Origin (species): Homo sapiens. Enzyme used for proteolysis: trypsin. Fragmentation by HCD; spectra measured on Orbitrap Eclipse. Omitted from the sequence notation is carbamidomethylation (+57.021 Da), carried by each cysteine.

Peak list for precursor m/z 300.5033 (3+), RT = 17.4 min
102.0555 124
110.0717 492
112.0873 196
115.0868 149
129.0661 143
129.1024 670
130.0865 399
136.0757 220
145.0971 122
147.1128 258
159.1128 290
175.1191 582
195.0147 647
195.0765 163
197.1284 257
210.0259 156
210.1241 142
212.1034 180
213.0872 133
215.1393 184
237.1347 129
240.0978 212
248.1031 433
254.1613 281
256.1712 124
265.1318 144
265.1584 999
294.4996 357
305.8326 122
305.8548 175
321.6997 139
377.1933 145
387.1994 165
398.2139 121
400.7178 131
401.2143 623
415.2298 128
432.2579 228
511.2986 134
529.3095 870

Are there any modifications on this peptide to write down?
No, none.

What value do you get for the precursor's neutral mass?
898.488 Da, the result of (m/z minus 1.00728) times 3.

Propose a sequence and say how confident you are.
QELKPER
Assignment confidence: very strong

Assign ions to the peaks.
y4^2+ (265.1584); y4 (529.3095); y3 (401.2143); y1 (175.1191); precursor-18^3+ (294.4996); b2-18 (240.0978); R-17 immonium (112.0873); y5^2+ (321.6997); y4-18 (511.2986); E immonium (102.0555)